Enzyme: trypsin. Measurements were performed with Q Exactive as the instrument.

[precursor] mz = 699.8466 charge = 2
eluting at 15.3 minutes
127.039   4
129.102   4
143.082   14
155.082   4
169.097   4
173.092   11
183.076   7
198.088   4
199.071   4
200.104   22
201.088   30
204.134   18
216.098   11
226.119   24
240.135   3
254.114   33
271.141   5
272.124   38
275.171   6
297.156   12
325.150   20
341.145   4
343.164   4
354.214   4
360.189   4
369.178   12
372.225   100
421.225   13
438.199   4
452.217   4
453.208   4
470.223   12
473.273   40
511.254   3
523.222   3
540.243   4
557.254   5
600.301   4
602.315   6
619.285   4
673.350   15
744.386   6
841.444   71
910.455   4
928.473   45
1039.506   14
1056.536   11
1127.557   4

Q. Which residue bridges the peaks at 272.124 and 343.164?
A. For a gap of 71.040, the match is alanine (A), with residue mass 71.037.

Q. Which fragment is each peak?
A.
y2	204.13
y3	275.17
y4	372.23
y5	473.27
y6	602.32
y7	673.35
y8	744.39
y9	841.44
y9++	421.23
y10	928.47
y11	1056.54
y12	1127.56
b2	201.09
b3	272.12
b4	343.16
y1-H2O	129.10
y4-H2O	354.21
y10-H2O	910.46
y11-NH3	1039.51
b2-H2O	183.08
b3-H2O	254.11
b4-H2O	325.15
b5-H2O	453.21
b6-H2O	540.24
a2	173.09
internal-AA	143.08
internal-PA	169.10
internal-QS-H2O	198.09
internal-AQ	200.10
internal-QS	216.10
internal-PAG	226.12
internal-PAA	240.14
internal-AAQ	271.14
internal-PAAE	369.18
internal-PAAET	470.22

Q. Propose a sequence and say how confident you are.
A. EAAAQSPAAETPAGK
Estimated confidence: firm

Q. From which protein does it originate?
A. Conserved lysine-rich protein, putative (AFUA_4G12450, Q4WQD6, Aspergillus fumigatus), residues 422 to 436.

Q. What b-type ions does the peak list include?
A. b2, b3 and b4.